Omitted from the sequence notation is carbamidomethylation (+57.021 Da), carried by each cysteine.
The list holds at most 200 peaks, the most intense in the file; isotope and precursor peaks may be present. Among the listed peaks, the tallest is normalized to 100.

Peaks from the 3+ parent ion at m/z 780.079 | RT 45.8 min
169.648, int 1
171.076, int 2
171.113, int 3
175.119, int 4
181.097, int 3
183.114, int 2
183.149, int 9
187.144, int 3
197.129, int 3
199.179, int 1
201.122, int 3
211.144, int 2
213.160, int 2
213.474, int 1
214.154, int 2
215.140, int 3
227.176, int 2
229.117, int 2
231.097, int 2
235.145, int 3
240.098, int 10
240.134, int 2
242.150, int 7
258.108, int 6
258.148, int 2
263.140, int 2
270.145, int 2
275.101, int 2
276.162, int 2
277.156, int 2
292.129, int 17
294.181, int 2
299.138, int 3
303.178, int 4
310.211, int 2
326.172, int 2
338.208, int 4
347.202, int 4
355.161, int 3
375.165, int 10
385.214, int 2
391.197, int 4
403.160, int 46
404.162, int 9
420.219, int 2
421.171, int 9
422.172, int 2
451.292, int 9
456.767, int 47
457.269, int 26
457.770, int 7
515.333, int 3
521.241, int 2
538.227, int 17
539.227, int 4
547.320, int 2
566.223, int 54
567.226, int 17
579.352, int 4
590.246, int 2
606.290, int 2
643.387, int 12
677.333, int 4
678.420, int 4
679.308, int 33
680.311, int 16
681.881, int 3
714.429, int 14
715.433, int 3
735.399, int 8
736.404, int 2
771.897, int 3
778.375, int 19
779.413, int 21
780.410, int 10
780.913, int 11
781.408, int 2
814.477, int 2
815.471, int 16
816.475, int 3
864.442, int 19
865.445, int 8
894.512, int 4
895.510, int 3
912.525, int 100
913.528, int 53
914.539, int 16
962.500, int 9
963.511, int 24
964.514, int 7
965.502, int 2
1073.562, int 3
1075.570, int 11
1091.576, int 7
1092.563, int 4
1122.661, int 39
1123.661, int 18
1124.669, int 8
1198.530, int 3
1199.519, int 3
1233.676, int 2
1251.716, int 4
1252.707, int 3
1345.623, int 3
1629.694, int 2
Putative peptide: Q[Deamidated]QYYLVYQEPIPTAQLVQR - high, 85%
Modified residues: deamidation on Q1
Chemical formula: C108H164N26O32
Share of listed intensity explained: 69%
Cleavages seen: 11 of 18
Organism: Homo sapiens
Neutral mass: 2337.215 Da
Matched peaks:
175.119	y1
303.178	y2
515.333	y4
643.387	y5
714.429	y6
815.471	y7
912.525	y8
456.767	y8 2+
1122.661	y10
1251.716	y11
258.108	b2
421.171	b3
385.214	y3-NH3
894.512	y8-H2O
681.881	y12-NH3 2+
240.098	b2-H2O
403.160	b3-H2O
566.223	b4-H2O
679.308	b5-H2O
778.375	b6-H2O
1198.530	b9-H2O
1199.519	b9-NH3
183.149	internal PI-CO
211.144	internal PI
213.160	internal LV
214.154	internal QL-CO
235.145	internal VY-CO
242.150	internal QL
263.140	internal VY
270.145	internal PTA
277.156	internal YL
292.129	internal QY
355.161	internal QEP
391.197	internal VYQ
404.162	b3-H2O 13C
422.172	b3 13C
457.269	y8 2+ 13C
457.770	y8 2+ 13C2
567.226	b4-H2O 13C
680.311	b5-H2O 13C
715.433	y6 13C
816.475	y7 13C
895.510	y8-H2O 13C
913.528	y8 13C
1123.661	y10 13C
1124.669	y10 13C2

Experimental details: Organism of origin: Homo sapiens. Recorded for this sample: run type: fraction series; strain: Hep3B; material: cells; health: hepatocellular carcinoma; method: Q Exactive, data-dependent LC-MS/MS; fraction: fraction 10. Fragmentation was done with HCD.